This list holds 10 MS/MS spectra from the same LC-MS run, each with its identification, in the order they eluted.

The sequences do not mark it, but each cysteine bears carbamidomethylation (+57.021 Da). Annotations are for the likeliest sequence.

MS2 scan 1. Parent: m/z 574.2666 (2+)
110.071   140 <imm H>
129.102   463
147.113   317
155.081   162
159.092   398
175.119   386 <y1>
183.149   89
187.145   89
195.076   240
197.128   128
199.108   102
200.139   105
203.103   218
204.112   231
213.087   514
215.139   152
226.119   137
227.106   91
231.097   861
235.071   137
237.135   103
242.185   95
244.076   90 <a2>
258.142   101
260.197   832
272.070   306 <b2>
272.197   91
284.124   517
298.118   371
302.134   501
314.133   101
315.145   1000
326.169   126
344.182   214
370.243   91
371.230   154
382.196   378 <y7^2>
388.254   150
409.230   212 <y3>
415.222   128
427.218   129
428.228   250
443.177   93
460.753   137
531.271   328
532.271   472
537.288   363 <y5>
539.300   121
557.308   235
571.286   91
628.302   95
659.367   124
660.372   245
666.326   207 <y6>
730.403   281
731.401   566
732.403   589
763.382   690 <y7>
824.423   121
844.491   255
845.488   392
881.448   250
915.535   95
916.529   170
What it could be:
1. [Gln->pyro-Glu]-QCLPEGAPHR 0.99

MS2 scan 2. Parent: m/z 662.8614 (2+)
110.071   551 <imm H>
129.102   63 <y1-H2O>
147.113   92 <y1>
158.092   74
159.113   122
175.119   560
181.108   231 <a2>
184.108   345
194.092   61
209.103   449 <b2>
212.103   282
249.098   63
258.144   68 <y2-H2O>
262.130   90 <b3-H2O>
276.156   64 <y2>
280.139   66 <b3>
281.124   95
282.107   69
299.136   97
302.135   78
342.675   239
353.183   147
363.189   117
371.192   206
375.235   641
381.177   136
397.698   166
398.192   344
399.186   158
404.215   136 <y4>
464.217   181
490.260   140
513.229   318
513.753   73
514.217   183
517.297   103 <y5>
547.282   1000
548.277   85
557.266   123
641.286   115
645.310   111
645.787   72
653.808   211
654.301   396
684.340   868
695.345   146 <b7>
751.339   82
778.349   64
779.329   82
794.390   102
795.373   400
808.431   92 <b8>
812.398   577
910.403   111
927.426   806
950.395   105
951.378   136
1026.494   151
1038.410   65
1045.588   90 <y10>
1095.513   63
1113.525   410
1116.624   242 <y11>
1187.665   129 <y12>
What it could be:
1. HAASTVQILGAEK 0.99

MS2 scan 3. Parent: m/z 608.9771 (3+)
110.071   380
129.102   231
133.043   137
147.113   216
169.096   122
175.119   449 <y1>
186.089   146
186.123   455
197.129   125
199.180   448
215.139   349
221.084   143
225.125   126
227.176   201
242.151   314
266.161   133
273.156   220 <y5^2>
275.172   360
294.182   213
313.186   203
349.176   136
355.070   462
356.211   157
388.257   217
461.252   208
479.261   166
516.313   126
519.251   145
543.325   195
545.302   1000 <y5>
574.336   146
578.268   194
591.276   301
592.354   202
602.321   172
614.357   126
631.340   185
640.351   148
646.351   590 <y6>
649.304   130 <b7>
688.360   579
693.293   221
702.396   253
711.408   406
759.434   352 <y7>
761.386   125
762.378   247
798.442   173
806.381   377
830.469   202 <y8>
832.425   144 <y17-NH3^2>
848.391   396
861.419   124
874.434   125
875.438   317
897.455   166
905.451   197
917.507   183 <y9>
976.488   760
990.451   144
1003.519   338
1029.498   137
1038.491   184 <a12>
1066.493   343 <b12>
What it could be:
1. SGGGRSFSTASAITPSVSR 0.90

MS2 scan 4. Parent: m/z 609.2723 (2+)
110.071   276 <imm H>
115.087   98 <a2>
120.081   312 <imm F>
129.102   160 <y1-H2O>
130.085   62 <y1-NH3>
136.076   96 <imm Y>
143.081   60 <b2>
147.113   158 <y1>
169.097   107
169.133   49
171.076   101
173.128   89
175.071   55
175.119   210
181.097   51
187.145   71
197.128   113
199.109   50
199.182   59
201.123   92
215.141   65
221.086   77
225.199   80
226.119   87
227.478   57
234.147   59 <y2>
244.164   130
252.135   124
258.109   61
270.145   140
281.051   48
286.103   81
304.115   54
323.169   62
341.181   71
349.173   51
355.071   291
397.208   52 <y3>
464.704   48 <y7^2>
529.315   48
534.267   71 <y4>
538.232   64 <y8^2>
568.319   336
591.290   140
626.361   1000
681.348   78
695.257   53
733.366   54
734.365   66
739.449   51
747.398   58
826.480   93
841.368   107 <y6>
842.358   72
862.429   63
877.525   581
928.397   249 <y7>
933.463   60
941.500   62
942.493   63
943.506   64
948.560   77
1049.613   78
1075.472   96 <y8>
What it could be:
1. AAFSCFHYSK 0.99

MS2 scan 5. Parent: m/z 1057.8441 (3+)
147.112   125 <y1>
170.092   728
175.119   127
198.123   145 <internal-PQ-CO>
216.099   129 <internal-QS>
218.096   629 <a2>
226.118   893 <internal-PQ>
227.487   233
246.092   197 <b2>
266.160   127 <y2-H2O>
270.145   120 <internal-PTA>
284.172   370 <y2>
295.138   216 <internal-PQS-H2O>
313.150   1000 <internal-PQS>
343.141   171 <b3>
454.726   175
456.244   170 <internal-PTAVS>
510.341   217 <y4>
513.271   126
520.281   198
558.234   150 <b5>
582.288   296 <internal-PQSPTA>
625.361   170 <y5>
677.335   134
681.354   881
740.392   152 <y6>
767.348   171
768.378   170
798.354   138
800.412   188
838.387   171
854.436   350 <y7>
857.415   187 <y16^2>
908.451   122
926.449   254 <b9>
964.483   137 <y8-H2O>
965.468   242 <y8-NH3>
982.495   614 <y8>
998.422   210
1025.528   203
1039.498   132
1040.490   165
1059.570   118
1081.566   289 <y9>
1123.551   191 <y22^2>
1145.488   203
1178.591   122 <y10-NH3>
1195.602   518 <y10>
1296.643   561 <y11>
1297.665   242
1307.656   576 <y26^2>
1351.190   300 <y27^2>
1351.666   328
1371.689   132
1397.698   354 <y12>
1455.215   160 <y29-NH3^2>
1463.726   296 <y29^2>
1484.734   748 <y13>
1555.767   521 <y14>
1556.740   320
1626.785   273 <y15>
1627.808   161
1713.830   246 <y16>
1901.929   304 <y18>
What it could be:
1. NMPQSPTAVSTGVSTSAASTTNVQNDDLLHK 0.99

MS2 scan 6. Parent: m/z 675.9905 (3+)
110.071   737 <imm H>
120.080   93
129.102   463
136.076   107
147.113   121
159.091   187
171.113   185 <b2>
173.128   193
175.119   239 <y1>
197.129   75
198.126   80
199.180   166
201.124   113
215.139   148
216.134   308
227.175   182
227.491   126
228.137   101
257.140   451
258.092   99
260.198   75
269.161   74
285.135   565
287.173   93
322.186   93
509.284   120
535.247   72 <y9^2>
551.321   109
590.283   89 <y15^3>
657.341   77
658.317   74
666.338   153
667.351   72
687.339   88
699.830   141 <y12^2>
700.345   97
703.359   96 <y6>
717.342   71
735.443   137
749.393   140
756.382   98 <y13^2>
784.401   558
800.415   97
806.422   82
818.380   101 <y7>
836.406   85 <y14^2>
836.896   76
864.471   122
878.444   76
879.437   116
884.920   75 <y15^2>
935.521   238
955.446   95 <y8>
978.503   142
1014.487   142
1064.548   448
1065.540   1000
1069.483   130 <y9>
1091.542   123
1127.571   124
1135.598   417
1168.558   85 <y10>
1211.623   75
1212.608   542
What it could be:
1. LGSPCIMVVNHDASCIPR 0.99
Probably co-isolated: SKAEAEALYQIK [z=2] - 147.11 y1; 216.13 b2; 260.20 y2; 287.17 b3; 551.32 y4; 735.44 y6; 800.42 b8; 935.52 y8; 1091.54 b10; 1135.60 y10

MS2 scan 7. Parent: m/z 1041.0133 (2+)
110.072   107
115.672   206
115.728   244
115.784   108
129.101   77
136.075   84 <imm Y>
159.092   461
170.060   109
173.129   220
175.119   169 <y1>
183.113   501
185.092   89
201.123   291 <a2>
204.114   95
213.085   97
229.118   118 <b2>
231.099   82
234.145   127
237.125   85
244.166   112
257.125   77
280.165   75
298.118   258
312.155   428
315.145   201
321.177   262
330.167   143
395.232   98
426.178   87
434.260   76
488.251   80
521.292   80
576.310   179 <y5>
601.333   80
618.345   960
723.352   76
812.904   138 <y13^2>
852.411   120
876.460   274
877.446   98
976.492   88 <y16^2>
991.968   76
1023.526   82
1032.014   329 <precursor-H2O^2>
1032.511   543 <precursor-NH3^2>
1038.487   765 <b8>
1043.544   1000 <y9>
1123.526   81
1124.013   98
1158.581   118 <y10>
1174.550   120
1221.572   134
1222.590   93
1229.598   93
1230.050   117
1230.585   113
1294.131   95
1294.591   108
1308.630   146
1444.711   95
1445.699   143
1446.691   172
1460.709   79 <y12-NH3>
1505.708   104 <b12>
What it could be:
1. EVVEFYRDPQLESNLSR 0.99
Probably co-isolated: VTEWQQTYTYDSGIHSGANTCVPSLSSK [z=3] - 234.15 y2; 321.18 y3; 330.17 b3; 434.26 y4; 521.29 y5; 618.35 y6; 877.45 y8

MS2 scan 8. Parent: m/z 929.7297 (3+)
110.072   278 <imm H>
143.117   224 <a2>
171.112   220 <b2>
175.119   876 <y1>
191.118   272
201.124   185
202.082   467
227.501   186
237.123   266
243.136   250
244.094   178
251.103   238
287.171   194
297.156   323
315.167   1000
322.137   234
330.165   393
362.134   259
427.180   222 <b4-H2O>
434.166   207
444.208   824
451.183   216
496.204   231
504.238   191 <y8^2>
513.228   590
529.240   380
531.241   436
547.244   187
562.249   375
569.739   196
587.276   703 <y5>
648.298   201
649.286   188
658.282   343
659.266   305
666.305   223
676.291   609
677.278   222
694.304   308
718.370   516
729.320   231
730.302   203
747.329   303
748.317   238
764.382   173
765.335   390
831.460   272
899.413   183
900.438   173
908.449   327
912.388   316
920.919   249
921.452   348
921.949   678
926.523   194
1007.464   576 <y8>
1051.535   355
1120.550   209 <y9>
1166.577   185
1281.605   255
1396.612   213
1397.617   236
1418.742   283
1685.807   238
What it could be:
1. GLNCEQCQDFYHDLPWHPAEDR 0.90
Probably co-isolated: AFDQDDDGYISVDELR [z=2] - 718.37 y6; 831.46 y7; 1051.54 y9; 1396.61 y12

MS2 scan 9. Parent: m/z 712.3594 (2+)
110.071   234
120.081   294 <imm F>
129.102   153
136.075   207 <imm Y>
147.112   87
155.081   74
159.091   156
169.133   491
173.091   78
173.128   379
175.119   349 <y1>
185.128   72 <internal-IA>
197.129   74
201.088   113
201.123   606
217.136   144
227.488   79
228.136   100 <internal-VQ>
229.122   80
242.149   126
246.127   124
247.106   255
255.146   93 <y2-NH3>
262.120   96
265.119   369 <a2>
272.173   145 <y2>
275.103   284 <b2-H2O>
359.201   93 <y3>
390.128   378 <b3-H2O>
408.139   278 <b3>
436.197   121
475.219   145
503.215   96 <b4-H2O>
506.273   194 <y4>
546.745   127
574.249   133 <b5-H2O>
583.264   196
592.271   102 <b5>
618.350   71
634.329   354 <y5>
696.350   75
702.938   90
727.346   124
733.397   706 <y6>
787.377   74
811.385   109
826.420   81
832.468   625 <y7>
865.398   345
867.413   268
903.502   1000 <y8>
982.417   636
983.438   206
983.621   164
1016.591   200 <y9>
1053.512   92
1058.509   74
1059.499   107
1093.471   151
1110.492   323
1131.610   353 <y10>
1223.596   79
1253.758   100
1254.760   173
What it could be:
1. EYDIAVVQFSPR 0.99

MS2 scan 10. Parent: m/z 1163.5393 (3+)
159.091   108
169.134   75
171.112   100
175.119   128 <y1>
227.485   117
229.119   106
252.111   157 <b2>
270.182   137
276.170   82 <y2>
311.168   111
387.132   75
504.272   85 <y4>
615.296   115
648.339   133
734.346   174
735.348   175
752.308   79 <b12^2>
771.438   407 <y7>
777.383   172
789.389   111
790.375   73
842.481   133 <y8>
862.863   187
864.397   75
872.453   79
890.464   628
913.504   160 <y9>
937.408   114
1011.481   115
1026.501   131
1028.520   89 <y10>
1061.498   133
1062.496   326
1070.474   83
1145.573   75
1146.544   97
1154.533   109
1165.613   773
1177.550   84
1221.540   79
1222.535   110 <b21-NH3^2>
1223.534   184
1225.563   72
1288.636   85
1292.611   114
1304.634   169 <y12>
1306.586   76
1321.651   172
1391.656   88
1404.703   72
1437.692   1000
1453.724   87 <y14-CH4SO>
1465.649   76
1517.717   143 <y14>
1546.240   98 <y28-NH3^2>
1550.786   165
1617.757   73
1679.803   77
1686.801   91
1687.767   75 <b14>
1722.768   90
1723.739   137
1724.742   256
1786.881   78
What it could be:
1. NHEEEMKEFSNQLAGQVNVEM[Oxidation]DAAPAVDLTR 0.90

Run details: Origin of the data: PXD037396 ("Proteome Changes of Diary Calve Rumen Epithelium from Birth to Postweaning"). Species: Bos taurus. Recorded for this sample: strain: Holstein; material: rumen epithelium. The sample was digested using trypsin. The measurements used Q Exactive HF as the mass spectrometer and HCD for fragmentation.